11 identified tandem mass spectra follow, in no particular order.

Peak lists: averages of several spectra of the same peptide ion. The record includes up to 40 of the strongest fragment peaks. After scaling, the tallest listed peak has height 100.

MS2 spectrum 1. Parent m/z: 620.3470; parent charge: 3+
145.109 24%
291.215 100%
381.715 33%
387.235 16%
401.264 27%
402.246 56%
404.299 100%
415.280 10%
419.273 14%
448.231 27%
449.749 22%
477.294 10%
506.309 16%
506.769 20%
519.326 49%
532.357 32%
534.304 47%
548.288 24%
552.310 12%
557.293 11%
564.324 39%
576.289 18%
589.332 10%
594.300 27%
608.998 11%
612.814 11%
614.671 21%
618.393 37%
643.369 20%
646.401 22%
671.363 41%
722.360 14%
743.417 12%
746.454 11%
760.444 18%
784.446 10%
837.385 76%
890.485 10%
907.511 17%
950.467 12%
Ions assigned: 145.109 is tag ion, 291.215 is y1, 387.235 is b2, 404.299 is y2, 449.749 is b6^2, 506.309 is a3, 506.769 is b7^2, 519.326 is y3, 534.304 is b3, 548.288 is b8-18^2, 557.293 is b8^2, 612.814 is b9-17^2, 614.671 is parent-17^3, 618.393 is y4, 643.369 is a4, 671.363 is b4, 746.454 is y5, 784.446 is b5
Proposed peptide: [iTRAQ4plex]-ELFHLNNTQVDIK[iTRAQ4plex] (0.99)

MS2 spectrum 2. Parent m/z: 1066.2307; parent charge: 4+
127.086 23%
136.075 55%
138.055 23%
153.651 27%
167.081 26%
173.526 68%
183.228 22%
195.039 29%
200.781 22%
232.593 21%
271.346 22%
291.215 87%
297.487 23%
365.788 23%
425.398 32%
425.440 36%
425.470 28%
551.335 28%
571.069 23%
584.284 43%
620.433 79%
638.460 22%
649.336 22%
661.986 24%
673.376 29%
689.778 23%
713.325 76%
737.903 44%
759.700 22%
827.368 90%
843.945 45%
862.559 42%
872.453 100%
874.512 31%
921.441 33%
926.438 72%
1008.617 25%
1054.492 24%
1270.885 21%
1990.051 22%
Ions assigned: 136.075 is Imm-Y, 291.215 is y1, 584.284 is b3, 620.433 is y3, 673.376 is y10-98^2, 713.325 is b4, 737.903 is y11-98^2, 827.368 is b5, 843.945 is y13-98^2, 862.559 is y5, 872.453 is y14-98^2, 921.441 is y14^2, 926.438 is b6, 1054.492 is b7
Proposed peptide: [iTRAQ4plex]-EYFENVQEM[Oxidation]DVNNEENYIGPDEGS[Phospho]EVELEGK[iTRAQ4plex]K[iTRAQ4plex] (0.90)

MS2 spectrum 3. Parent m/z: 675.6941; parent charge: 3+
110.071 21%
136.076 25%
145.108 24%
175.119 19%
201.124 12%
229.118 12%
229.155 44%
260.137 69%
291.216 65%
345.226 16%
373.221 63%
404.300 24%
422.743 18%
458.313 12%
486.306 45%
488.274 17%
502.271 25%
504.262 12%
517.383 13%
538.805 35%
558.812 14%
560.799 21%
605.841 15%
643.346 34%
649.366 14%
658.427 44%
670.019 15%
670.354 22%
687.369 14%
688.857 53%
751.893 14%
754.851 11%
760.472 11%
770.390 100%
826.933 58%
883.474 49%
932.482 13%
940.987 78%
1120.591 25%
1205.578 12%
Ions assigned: 136.076 is Imm-Y, 145.108 is tag ion, 260.137 is b1, 291.216 is y1, 345.226 is a2, 373.221 is b2, 404.300 is y2, 458.313 is a3, 486.306 is b3, 517.383 is y3, 538.805 is y7^2, 649.366 is b4, 670.019 is parent-17^3, 670.354 is parent-17^3 iso1, 688.857 is y10^2, 754.851 is b11^2, 760.472 is y5, 770.390 is y11^2, 826.933 is y12^2, 883.474 is y13^2
Proposed peptide: [iTRAQ4plex]-DIIYGNEC[Carbamidomethyl]RNELLK[iTRAQ4plex] (0.99)

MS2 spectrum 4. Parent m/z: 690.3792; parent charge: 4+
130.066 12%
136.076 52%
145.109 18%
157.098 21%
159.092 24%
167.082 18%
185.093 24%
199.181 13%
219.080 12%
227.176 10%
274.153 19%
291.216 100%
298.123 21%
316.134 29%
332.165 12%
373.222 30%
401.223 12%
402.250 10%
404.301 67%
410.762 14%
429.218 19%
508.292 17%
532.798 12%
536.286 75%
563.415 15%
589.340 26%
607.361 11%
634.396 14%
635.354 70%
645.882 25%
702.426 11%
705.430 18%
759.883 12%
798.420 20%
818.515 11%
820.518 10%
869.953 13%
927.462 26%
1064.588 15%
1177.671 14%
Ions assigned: 136.076 is Imm-Y, 145.109 is tag ion, 157.098 is int. PS-28, 167.082 is int. PS-18, 185.093 is int. PS, 199.181 is int. LL-28, 219.080 is int. SM, 227.176 is int. LL, 274.153 is b1, 291.216 is y1, 298.123 is int. PSM-18, 316.134 is int. PSM, 332.165 is int. SML, 373.222 is b2, 402.250 is y4-17^2, 410.762 is y4^2, 429.218 is int. LPSM, 508.292 is a3, 532.798 is y6^2, 536.286 is b3, 563.415 is y2, 589.340 is y7^2, 607.361 is a4, 635.354 is b4, 645.882 is y8^2, 702.426 is y9^2, 798.420 is b5, 820.518 is y4, 927.462 is b6, 1064.588 is y6, 1177.671 is y7
Proposed peptide: [iTRAQ4plex]-EVYVYELPSMLLIEDQEK[iTRAQ4plex]K[iTRAQ4plex] (0.99)

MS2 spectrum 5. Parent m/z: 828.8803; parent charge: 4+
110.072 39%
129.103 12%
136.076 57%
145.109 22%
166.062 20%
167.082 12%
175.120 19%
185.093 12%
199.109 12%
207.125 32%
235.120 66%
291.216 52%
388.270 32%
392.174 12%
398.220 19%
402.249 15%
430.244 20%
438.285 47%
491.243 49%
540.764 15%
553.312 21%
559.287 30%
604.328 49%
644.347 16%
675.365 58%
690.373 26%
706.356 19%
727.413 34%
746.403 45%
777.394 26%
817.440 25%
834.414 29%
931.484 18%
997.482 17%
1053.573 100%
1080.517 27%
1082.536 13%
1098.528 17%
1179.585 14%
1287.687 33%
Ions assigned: 110.072 is Imm-H, 136.076 is Imm-Y, 145.109 is tag ion, 167.082 is int. PS-18, 185.093 is int. PS, 291.216 is y1, 392.174 is b2, 438.285 is y2, 491.243 is b3, 553.312 is y3, 604.328 is b4, 675.365 is b5, 690.373 is y4, 746.403 is b6, 817.440 is b7, 931.484 is b8, 1082.536 is y7
Proposed peptide: [iTRAQ4plex]-C[Carbamidomethyl]SVIAAANPSFGSYDDSQDTTYQHDFK[iTRAQ4plex] (0.90)

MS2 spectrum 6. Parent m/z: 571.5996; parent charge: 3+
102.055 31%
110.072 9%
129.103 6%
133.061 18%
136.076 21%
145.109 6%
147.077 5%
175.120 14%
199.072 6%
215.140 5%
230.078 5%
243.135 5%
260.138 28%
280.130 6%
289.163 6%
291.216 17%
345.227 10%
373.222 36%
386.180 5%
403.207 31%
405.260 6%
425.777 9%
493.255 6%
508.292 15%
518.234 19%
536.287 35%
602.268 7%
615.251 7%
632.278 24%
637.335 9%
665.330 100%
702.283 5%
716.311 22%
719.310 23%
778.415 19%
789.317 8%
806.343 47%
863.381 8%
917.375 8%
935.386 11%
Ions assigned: 102.055 is Imm-E, 136.076 is Imm-Y, 145.109 is tag ion, 175.120 is y1, 215.140 is int. EL-28, 230.078 is int. ND, 243.135 is int. EL, 260.138 is b1, 289.163 is y2, 345.227 is a2, 373.222 is b2, 386.180 is y3-17, 403.207 is y3, 508.292 is a3, 518.234 is y4, 536.287 is b3, 615.251 is y5-17, 632.278 is y5, 637.335 is a4, 665.330 is b4, 702.283 is y6-17, 719.310 is y6, 778.415 is b5, 789.317 is y7-17, 806.343 is y7, 917.375 is y8-18, 935.386 is y8
Proposed peptide: [iTRAQ4plex]-DIYELESSNDNNR (0.99)

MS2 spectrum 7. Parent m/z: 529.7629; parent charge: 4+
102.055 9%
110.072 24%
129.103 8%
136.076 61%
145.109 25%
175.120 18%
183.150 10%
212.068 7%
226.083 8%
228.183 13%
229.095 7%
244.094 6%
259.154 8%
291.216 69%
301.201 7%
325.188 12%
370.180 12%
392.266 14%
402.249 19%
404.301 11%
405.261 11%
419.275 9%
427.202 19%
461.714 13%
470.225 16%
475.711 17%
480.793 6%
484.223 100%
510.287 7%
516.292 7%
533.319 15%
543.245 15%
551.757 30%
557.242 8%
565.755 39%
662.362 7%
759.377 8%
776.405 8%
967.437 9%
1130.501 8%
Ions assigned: 102.055 is Imm-E, 110.072 is Imm-H, 136.076 is Imm-Y, 145.109 is tag ion, 226.083 is int. NE-18, 229.095 is int. NN, 244.094 is int. NE, 291.216 is y1, 325.188 is int. PLN, 370.180 is b5^2, 402.249 is y2-17, 419.275 is y2, 427.202 is b6^2, 475.711 is b7-17^2, 484.223 is b7^2, 516.292 is y3-17, 533.319 is y3, 557.242 is b8-17^2, 565.755 is b8^2, 662.362 is y4, 759.377 is y5-17, 776.405 is y5, 967.437 is b7, 1130.501 is b8
Proposed peptide: [iTRAQ4plex]-DIHNDNNYPLNENQK[iTRAQ4plex] (0.99)

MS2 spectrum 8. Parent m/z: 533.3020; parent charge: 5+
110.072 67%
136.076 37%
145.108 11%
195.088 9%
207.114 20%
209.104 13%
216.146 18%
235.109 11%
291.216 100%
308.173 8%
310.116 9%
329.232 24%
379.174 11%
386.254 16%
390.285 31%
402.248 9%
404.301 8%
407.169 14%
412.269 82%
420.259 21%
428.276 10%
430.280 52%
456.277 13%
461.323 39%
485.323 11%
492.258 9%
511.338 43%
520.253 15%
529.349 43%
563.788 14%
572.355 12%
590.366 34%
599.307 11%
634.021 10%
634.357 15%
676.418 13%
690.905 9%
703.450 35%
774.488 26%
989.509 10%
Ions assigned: 110.072 is Imm-H, 145.108 is tag ion, 195.088 is int. GH, 207.114 is int. FS-28, 209.104 is int. HA, 216.146 is b1, 235.109 is int. FS, 291.216 is y1, 308.173 is int. GHL, 310.116 is int. DGH, 329.232 is b2, 390.285 is y2, 407.169 is int. PDGH, 412.269 is b3-18, 430.280 is b3, 456.277 is y7^2, 461.323 is y3, 511.338 is b4-18, 520.253 is int. PDGHL, 529.349 is b4, 572.355 is y4-18, 590.366 is y4, 634.021 is y16^3, 634.357 is y10^2, 676.418 is b5, 690.905 is y11^2, 703.450 is y5, 774.488 is y6
Proposed peptide: [iTRAQ4plex]-AITVFSPDGHLLQVEHALEAVK[iTRAQ4plex] (0.99)

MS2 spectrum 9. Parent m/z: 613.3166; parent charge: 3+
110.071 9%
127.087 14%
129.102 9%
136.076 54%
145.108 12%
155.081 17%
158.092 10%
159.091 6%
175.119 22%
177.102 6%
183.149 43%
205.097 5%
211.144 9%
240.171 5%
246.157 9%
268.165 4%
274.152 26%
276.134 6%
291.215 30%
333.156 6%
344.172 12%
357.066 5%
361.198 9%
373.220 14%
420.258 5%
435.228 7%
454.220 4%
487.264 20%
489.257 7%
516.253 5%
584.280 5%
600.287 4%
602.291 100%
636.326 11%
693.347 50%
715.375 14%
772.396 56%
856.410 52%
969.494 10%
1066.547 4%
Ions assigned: 127.087 is int. GP-28, 136.076 is Imm-Y, 145.108 is tag ion, 155.081 is int. GP, 158.092 is y1-17, 159.091 is Imm-W, 175.119 is y1, 177.102 is int. GF-28, 183.149 is int. PI-28, 205.097 is int. GF, 211.144 is int. PI, 246.157 is a1, 268.165 is int. LGP, 274.152 is b1, 276.134 is int. FQ, 333.156 is int. GFQ, 344.172 is y2-17, 361.198 is y2, 373.220 is b2, 487.264 is b3, 489.257 is y3, 584.280 is b4-18, 602.291 is b4, 636.326 is y4, 693.347 is y5, 715.375 is b5, 772.396 is b6, 856.410 is y6, 969.494 is y7, 1066.547 is y8
Proposed peptide: [iTRAQ4plex]-EVNDLGPIYGFQWR (0.99)

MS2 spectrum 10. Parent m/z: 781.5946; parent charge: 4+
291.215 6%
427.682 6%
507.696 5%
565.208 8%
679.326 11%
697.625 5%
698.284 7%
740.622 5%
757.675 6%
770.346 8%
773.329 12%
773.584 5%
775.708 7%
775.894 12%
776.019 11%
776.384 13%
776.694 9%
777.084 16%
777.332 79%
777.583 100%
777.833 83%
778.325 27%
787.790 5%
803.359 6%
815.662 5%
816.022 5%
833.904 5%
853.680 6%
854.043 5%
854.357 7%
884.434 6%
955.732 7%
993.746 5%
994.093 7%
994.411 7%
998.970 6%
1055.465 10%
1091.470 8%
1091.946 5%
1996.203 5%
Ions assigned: 291.215 is y1, 427.682 is b5^2, 507.696 is b6^2, 565.208 is b7^2, 679.326 is y4, 775.894 is y10^2, 776.384 is y10^2 iso1, 777.084 is parent-18^4, 777.332 is parent-17^4, 777.583 is parent-17^4 iso1, 777.833 is parent-17^4 iso2, 815.662 is b17^3, 853.680 is b18^3, 854.357 is b5, 1055.465 is y15^2
Proposed peptide: [iTRAQ4plex]-DYYMHC[Carbamidomethyl]DNNTDEK[iTRAQ4plex]DQNLNNC[Carbamidomethyl]K[iTRAQ4plex] (0.90)

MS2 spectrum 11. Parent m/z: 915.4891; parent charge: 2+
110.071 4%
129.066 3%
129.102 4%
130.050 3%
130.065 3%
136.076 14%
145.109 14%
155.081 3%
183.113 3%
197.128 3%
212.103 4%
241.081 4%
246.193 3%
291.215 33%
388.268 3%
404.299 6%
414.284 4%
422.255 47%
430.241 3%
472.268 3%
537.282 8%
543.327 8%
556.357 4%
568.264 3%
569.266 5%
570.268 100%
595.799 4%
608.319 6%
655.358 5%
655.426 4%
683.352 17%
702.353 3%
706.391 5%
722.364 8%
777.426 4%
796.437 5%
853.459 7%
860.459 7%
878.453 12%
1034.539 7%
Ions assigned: 136.076 is Imm-Y, 145.109 is tag ion, 291.215 is y1, 422.255 is y2, 537.282 is y3, 570.268 is b3, 608.319 is y4, 655.358 is a4, 683.352 is b4, 722.364 is y5, 796.437 is b5, 853.459 is b6, 878.453 is y7, 1034.539 is y9
Proposed peptide: [iTRAQ4plex]-FYDILGVGVNADMK[iTRAQ4plex] (0.99)

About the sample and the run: Biological source: Plasmodium falciparum. Fragment ions were generated by HCD.